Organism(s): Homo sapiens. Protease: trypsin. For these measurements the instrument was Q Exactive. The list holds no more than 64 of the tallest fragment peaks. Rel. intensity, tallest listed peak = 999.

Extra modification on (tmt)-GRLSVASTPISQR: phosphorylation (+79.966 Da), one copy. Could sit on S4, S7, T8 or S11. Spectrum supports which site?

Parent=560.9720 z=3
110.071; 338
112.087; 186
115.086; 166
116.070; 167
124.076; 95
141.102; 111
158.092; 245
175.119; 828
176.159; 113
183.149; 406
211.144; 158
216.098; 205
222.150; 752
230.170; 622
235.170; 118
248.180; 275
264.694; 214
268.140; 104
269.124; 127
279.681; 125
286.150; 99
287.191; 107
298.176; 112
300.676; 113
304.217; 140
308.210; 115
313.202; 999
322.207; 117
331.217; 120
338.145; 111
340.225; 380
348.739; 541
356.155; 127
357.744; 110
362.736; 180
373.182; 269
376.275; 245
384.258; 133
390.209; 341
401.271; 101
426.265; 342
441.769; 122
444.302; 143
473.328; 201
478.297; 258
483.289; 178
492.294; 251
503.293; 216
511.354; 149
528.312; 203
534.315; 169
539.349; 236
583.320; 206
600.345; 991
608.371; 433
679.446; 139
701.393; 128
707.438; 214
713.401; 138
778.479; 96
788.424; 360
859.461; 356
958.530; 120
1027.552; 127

On the basis of y7+ at 788.424, y8+ at 859.461 and y9+ at 958.530, the site that fits is S4, not S7. A modification at S4 accounts for y6+ at 701.393, y7+ at 788.424 and y8+ at 859.461, whereas one at T8 does not. Agreement with y5+ at 600.345, y7+ at 788.424 and y8+ at 859.461 is found for S4 but not for S11. The position is S4, as in (tmt)-GRLS(ph)VASTPISQR.

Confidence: firm, 99%
What each peak is: y1+ at 175.119; y3+ at 390.209; y4+ at 503.293; y5+ at 600.345; y5++ at 300.676; y6+ at 701.393; y7+ at 788.424; y8+ at 859.461; y9+ at 958.530; b1+ at 287.191; b2++ at 222.150; y1-NH3+ at 158.092; y2-NH3+ at 286.150; y3-NH3+ at 373.182; y5-NH3+ at 583.320; y10-H3PO4+ at 1027.552; b2-NH3+ at 426.265; b3-NH3+ at 539.349; b4-H3PO4++ at 313.202; b5-H3PO4++ at 362.736; b7-H3PO4++ at 441.769; b8-H3PO4++ at 492.294; p-H3PO4+++ at 528.312; PI-CO internal at 183.149; PI internal at 211.144; SQ internal at 216.098; PIS internal at 298.176; R-NH3 immonium at 112.087; intact tag at 230.170